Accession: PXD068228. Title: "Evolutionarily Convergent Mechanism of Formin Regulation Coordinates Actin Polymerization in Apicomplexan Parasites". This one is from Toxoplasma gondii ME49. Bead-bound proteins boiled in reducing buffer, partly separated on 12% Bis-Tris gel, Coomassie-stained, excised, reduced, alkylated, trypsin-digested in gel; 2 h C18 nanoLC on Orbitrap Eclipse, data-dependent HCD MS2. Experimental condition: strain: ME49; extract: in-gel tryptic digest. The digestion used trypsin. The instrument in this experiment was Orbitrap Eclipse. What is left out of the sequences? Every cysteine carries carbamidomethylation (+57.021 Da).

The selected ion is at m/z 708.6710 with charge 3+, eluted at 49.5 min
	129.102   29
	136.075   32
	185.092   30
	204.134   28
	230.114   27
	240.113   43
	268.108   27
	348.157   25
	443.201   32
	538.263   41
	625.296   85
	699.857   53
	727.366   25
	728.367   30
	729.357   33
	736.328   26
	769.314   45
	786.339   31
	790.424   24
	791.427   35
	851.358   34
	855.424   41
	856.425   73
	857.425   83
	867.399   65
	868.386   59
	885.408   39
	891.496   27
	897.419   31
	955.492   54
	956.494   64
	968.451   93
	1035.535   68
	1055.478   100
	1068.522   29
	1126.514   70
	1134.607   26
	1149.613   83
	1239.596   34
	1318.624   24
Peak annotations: {"204.134": "y2+ +GK", "538.263": "y6+", "625.296": "y7+ +S", "867.399": "y9+ +NQ", "968.451": "y10+ +T", "1055.478": "y11+ +S", "1126.514": "y12+ +A", "1239.596": "y13+ +L", "786.339": "b8+", "885.408": "b9+ +V", "129.102": "y1-H2O+", "736.328": "y8-NH3+", "769.314": "b8-NH3+", "868.386": "b9-NH3+", "136.075": "Y immonium"}
Peptide call: NENSGNLGVLASTNQSGGGYGK [90%]
Modifications: none
Elemental formula: C86H138N28O35
Precursor mass error: +1.5 ppm
Matched intensity: 43%
Cleavages seen: 9 of 21
Observed mass: 2122.991 Da
Order taken from the database: N1-G8, N14-Q15, G17-Y20, G21-K22